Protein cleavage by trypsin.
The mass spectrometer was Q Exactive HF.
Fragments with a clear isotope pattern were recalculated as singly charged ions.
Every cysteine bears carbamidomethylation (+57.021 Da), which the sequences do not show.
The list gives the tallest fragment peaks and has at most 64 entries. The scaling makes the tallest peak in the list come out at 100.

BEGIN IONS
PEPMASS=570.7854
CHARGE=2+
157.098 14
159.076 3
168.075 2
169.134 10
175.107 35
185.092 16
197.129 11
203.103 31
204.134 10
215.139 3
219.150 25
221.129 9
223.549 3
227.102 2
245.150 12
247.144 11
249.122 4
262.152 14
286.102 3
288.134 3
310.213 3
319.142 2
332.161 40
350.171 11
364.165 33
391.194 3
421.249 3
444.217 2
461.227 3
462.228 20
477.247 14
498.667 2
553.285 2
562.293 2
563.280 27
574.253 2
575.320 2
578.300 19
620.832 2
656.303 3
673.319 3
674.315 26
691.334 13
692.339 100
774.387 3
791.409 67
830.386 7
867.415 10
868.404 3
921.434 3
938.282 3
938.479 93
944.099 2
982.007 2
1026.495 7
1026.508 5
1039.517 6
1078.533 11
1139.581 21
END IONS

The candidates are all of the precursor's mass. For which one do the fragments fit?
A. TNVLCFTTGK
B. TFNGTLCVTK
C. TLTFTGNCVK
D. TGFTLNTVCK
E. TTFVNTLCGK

TTFVNTLCGK, choice E. Matching the b and y ions to the spectrum gives 2 for A, 2 for B, 2 for C, 2 for D and 11 for E.

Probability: 90%
Peak annotations:
175.107,a2+
185.092,b2-H2O+
197.129,int TL-H2O
203.103,b2+
204.134,y2+
215.139,int TL
219.150,int FV-CO
221.129,int TF-CO
247.144,int FV
249.122,int TF
332.161,b3-H2O+
350.171,b3+
364.165,y3+
461.227,y8-NH3++
477.247,y4+
563.280,b5+
578.300,y5+
692.339,y6+
774.387,y7-NH3+
791.409,y7+
938.479,y8+
1039.517,y9+